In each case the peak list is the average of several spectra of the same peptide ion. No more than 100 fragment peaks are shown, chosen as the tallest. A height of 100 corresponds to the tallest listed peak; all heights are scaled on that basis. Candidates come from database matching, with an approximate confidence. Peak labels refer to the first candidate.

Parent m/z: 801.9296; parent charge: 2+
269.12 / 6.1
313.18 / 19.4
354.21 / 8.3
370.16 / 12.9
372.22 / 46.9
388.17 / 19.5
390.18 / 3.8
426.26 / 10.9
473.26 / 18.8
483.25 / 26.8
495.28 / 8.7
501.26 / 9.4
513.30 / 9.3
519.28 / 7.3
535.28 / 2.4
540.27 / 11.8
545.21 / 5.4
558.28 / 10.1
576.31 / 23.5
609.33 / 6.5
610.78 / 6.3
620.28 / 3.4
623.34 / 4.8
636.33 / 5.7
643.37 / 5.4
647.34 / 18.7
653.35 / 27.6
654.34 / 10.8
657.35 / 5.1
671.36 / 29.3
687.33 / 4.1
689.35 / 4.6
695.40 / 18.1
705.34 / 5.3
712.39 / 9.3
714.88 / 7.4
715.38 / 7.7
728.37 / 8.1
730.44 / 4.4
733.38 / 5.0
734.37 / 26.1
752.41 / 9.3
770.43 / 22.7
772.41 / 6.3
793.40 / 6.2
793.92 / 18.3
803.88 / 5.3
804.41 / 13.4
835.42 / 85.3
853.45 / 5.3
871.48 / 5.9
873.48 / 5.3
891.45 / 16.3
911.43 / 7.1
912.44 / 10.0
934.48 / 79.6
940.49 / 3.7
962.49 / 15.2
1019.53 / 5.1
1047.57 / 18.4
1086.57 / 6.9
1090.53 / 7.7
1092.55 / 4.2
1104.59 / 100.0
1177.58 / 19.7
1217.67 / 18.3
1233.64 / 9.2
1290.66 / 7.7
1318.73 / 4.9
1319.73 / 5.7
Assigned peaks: y6 705.34; y7 +V 804.41; y8 +S 891.45; y9 +A 962.49; y10 +Q 1090.53; y11 +S 1177.58; y12 +L 1290.66; b3 +AQL 313.18; b4 +L 426.26; b5 +S 513.30; b7 +QA 712.39; y6-H2O 687.33; b5-H2O 495.28; b6-H2O 623.34; precursor-NH3(2+) 793.40
First choice: AQLLSQASVMNEALK (confident, 99%)
Modifications: none
Chemical formula: C68H119N19O23S
Intensity explained: 16%
Residues the ladder does not order: A1-L3, M10-K15

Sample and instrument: This sample is of Zea mays origin. The fragments were produced by CID.